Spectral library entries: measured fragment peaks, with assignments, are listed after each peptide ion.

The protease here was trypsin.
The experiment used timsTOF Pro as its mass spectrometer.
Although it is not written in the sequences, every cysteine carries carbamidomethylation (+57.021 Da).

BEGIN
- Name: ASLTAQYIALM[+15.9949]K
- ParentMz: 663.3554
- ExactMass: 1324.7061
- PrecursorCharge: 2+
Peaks
237.1230(9%); 252.9940(1%); 254.1510(20%) "b3-H2O"; 325.1490(15%); 325.2230(17%);
355.1940(48%) "b4-H2O"; 383.2030(12%); 407.2290(4%) "y3"; 408.2220(14%); 411.1540(13%);
414.2710(13%) "y4-CH4SO"; 422.6520(10%); 431.7240(31%); 433.2320(8%); 440.2890(16%);
452.2690(12%); 458.2750(9%); 472.6440(18%); 478.2670(29%) "y4"; 485.2860(8%);
488.6510(21%); 489.6380(7%); 490.6490(15%); 491.2650(22%); 501.2980(27%);
505.6400(17%); 511.6200(4%); 515.6150(10%); 518.6070(4%); 534.0050(12%);
548.2860(25%); 549.3040(13%); 555.2710(13%) "b6-NH3"; 559.6430(22%); 563.2640(7%);
564.6140(36%); 569.8280(30%); 575.3180(21%) "y10-H2O++"; 576.5710(10%); 585.6790(11%);
591.3450(22%) "y5"; 605.6380(6%); 606.1970(4%); 607.3220(8%); 622.3320(17%);
630.3220(9%); 641.6630(16%); 691.4110(13%); 710.3800(37%); 720.3520(14%);
725.3950(15%); 735.3610(12%) "b7"; 743.4110(7%); 754.4050(43%) "y6"; 755.4280(9%);
756.4220(18%); 796.4740(19%); 808.4030(6%); 819.4850(2%); 820.1710(4%);
854.4320(7%); 864.4530(22%); 865.2260(11%); 882.4690(63%) "y7"; 889.5210(23%);
891.5190(36%); 902.4730(16%); 917.4840(15%); 953.5040(36%) "y8"; 987.5320(9%);
990.5510(9%) "y9-CH4SO"; 991.5820(19%); 1054.5590(100%) "y9"; 1079.5840(12%); 1138.6650(13%);
1154.1080(21%); 1166.1750(2%); 1222.6949(2%)
END
Match probability: 0.99

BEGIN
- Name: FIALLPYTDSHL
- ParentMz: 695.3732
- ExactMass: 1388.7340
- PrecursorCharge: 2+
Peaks
228.1800(4%); 233.1690(9%) "a2"; 245.1330(2%); 261.1600(16%) "b2"; 298.2130(13%);
299.2100(3%); 314.6910(4%); 329.2220(2%); 332.1940(41%) "b3"; 332.8770(2%);
345.1590(3%); 351.1400(3%); 356.1880(5%) "y3"; 374.2440(7%); 413.1810(5%);
416.6940(6%) "y7++"; 417.2840(4%) "a4"; 418.7180(4%); 425.3510(6%); 428.2720(4%);
441.1710(2%) "internal TDSH"; 445.0160(2%); 445.2780(26%) "b4"; 446.2920(9%); 453.2070(7%) "y4-H2O";
459.1760(5%); 459.3250(4%); 471.2190(10%) "y4"; 477.2700(3%); 478.2090(4%);
488.3250(4%); 494.2800(2%); 513.3360(5%); 515.6550(2%); 518.2170(4%);
524.6700(6%); 530.3690(11%) "a5"; 532.5760(3%); 552.2580(5%); 554.2540(4%) "y5-H2O";
554.6390(3%); 558.3530(14%) "b5"; 558.7420(2%); 561.7730(4%); 564.2360(6%);
565.2280(1%); 566.6050(2%); 572.2650(9%) "y5"; 589.6640(5%); 604.2370(6%);
616.3610(2%); 641.7960(3%); 642.5840(2%); 655.3980(4%); 673.3080(10%);
678.3030(5%); 683.2700(5%); 686.3690(3%) "precursor-H2O++"; 701.2870(18%) "internal PYTDSH"; 717.3060(5%) "y6-H2O";
719.2890(5%); 720.3030(9%); 735.3220(12%) "y6"; 737.3460(5%); 745.3020(8%);
748.4270(2%); 768.3570(2%); 786.3800(11%); 814.3580(18%) "y7-H2O"; 817.3790(4%);
823.4780(4%); 831.3560(2%); 832.3770(100%) "y7"; 832.4840(4%); 835.7680(4%);
839.5110(2%); 854.3110(4%); 861.4730(4%); 863.4160(5%); 880.4900(2%);
881.4820(5%); 886.4090(3%); 894.5020(1%); 927.4510(5%) "y8-H2O"; 945.2070(2%);
945.4540(58%) "y8"; 979.5600(4%); 998.4780(4%); 1000.5100(3%); 1017.5160(4%);
1058.5341(43%) "y9"; 1079.6150(3%); 1111.5690(3%) "y10-H2O"; 1129.5780(55%) "y10"; 1132.5699(2%);
1134.1980(4%); 1179.7010(4%); 1242.6620(2%) "y11"; 1275.7150(18%); 1665.5220(5%)
END
Match probability: 0.99

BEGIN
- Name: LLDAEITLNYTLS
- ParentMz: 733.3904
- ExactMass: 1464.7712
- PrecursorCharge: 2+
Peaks
199.1850(22%); 230.1210(13%); 316.1110(21%) "internal DAE"; 342.2050(47%) "b3"; 356.2190(14%);
381.1190(18%); 383.1970(18%); 426.1210(15%); 429.1070(28%); 429.1990(33%) "internal LDAE";
435.2590(22%); 478.6360(16%); 483.2750(31%); 494.3080(19%); 508.2730(19%);
511.5730(16%); 513.2330(15%); 517.2740(18%); 521.6100(15%); 530.2420(21%);
533.9790(16%); 542.2760(40%) "b5"; 558.2510(19%); 561.5670(41%); 567.6030(17%);
567.7840(16%); 573.8040(23%); 575.2800(37%); 577.5610(27%); 581.5770(16%);
594.2890(16%); 596.3260(17%); 599.5810(36%); 601.3230(34%); 601.5710(24%);
606.5720(24%); 609.8000(22%); 610.5800(23%); 615.3100(27%); 624.3230(23%);
629.9120(18%); 634.5480(39%); 639.0170(12%); 641.3900(19%); 643.3250(36%);
648.2560(19%); 653.3280(14%); 655.3630(37%) "b6"; 655.5030(17%); 661.3540(20%);
672.3360(14%); 685.3180(19%); 688.3500(18%); 689.6650(18%); 692.3540(33%) "y6-H2O";
707.3710(12%); 710.3580(15%) "y6"; 712.3810(23%); 731.3180(14%); 738.3960(64%) "b7-H2O";
741.4190(19%); 750.4070(14%); 756.3990(100%) "b7"; 758.3830(19%); 758.7760(22%);
775.3800(17%); 802.4500(15%); 829.4770(13%); 851.4800(46%) "b8-H2O"; 869.5030(42%) "b8";
905.4980(13%); 908.3940(14%); 908.4850(18%); 914.4680(12%); 920.4320(35%);
921.5020(19%); 956.5240(13%); 964.5110(12%); 966.5000(37%) "b9-NH3"; 983.5400(59%) "b9";
1000.5700(15%); 1004.4640(15%); 1015.5070(23%); 1022.4840(15%); 1063.5470(41%);
1073.5129(17%); 1108.5820(15%); 1117.5551(15%); 1138.6390(15%); 1146.5840(18%) "b10";
1193.5770(32%); 1203.6270(15%); 1211.5790(39%); 1213.6010(12%); 1221.6630(13%);
1230.6490(43%) "b11-NH3"; 1232.6219(43%); 1247.6450(38%) "b11"; 1249.6650(14%); 1441.7791(21%)
END
Match probability: 0.99